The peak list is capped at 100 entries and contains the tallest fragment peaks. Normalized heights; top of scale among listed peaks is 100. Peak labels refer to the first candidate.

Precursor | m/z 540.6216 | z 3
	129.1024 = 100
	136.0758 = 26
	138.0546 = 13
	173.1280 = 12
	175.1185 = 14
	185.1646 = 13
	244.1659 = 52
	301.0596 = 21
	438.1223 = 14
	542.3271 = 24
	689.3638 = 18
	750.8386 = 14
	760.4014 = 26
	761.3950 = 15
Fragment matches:
129.1024  y1-H2O
244.1659  y2
542.3271  y5
689.3638  y6
760.4014  y7
761.3950  b7
Potential peptides:
#1 LKLSDM(+15.99)GVAM(+15.99)GLQPK | 0.90
Modified residues: oxidation on M6 and oxidation on M10
Formula: C69H122N18O22S2
Calculated mass: 1618.8423 Da
Precursor mass error: +0.4 ppm
Bond coverage: 5 of 14
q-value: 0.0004
Source protein: Nonspecific lipid-transfer protein (CCNA_02337, A0A0H3CBU0)
Neutral mass: 1618.843 Da
Residues the ladder does not order: L1-G7, G11-Q13, P14-K15

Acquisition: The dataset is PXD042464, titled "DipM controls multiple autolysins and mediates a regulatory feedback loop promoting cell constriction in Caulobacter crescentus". Derived from Caulobacter vibrioides. Experimental condition: strain: NA1000 derivative; material: cells; extract: anti-FLAG co-immunoprecipitation after formaldehyde crosslinking. enzyme=trypsin. Peptides were fragmented with HCD and the spectra were recorded on Q Exactive Plus.